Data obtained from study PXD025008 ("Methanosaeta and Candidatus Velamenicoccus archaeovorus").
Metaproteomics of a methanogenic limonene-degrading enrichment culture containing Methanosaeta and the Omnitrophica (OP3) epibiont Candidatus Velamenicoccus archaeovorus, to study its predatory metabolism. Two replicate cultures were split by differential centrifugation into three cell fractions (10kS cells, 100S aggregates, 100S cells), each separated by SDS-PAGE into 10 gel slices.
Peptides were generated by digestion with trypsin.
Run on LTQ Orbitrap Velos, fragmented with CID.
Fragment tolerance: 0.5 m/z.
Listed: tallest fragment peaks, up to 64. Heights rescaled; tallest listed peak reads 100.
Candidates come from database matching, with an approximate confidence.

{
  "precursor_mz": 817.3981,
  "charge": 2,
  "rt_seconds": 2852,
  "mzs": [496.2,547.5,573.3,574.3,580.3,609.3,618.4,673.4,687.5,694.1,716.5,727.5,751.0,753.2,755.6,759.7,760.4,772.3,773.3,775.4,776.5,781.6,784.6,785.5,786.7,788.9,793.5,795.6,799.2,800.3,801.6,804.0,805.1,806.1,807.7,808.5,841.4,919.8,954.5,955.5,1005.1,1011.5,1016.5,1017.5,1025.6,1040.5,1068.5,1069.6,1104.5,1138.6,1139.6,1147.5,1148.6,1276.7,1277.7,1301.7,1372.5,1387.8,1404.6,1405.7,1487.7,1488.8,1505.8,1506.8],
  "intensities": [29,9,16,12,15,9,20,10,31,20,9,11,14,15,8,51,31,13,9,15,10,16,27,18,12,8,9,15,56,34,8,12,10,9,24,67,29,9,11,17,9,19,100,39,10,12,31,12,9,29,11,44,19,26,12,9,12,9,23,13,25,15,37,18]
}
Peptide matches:
1. KTQEMPFYIYADK (99%)
PTMs: none
Formula: C76H112N16O22S
Calculated monoisotopic mass: 1632.7858 Da
Backbone bonds with an ion: 11 of 12
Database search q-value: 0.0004
Observed mass: 1632.782 Da
Stretches of unproven order: P6-F7
Fragment ions: 496.2 is y4 | 609.3 is y5 | 618.4 is b5 | 772.3 is y6 | 773.3 is y6+i | 808.5 is prec-H2O^2 | 1016.5 is y8 | 1017.5 is y8+i | 1025.6 is b8 | 1138.6 is b9 | 1139.6 is b9+i | 1147.5 is y9 | 1148.6 is y9+i | 1276.7 is y10 | 1277.7 is y10+i | 1301.7 is b10 | 1372.5 is b11 | 1404.6 is y11 | 1405.7 is y11+i | 1487.7 is b12 | 1488.8 is b12+i | 1505.8 is y12 | 1506.8 is y12+i